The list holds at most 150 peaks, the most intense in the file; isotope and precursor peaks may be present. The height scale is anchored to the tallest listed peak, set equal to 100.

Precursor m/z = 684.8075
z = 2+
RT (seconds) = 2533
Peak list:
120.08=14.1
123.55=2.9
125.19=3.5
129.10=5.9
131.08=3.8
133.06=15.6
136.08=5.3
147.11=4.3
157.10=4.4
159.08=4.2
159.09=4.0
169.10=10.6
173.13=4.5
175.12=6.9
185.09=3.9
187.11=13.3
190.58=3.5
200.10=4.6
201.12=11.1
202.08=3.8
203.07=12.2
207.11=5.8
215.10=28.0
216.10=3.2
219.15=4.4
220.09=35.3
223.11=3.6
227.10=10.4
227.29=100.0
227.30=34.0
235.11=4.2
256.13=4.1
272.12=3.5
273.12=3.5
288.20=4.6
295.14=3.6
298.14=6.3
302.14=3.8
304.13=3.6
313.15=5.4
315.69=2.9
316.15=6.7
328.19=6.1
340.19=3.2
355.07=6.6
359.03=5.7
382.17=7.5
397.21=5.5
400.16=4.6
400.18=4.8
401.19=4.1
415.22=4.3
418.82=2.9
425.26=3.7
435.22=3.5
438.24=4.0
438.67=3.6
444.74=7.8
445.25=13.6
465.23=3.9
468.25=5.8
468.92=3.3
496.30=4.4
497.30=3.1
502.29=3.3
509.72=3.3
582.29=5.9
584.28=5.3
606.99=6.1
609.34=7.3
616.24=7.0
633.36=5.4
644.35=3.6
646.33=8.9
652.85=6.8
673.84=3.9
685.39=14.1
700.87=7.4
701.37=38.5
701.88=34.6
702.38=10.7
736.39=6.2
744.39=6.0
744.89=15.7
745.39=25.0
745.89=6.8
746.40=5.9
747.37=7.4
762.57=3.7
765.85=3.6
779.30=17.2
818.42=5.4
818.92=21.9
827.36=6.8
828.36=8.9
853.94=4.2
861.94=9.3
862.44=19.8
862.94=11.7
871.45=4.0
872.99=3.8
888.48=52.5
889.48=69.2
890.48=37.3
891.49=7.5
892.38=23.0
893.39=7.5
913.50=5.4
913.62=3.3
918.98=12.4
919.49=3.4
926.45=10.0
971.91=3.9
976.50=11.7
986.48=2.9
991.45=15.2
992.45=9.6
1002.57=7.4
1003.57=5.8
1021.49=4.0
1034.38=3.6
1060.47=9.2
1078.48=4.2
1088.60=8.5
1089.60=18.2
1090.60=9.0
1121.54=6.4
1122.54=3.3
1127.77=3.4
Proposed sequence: DFHSEYIVSASN, probability 0.99
Calculated mass: 1367.5994 Da
Matched intensity: 15%
Organism: Homo sapiens
Observed mass: 1367.600 Da
Marked peaks:
- 120.08: Imm-F
- 133.06: y1
- 136.08: Imm-Y
- 202.08: y2-H2O
- 203.07: y2-NH3
- 220.09: y2
- 235.11: a2
- 273.12: y3-H2O
- 400.16: b3
- 616.24: b5
- 779.30: b6
- 892.38: b7
- 893.39: b7 13C
- 991.45: b8
- 992.45: b8 13C
- 1060.47: b9-H2O
- 1078.48: b9

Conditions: The biological source of the sample is Homo sapiens. Proteolytic enzyme: trypsin. Acquisition details: instrument Orbitrap Exploris 480, fragmentation HCD.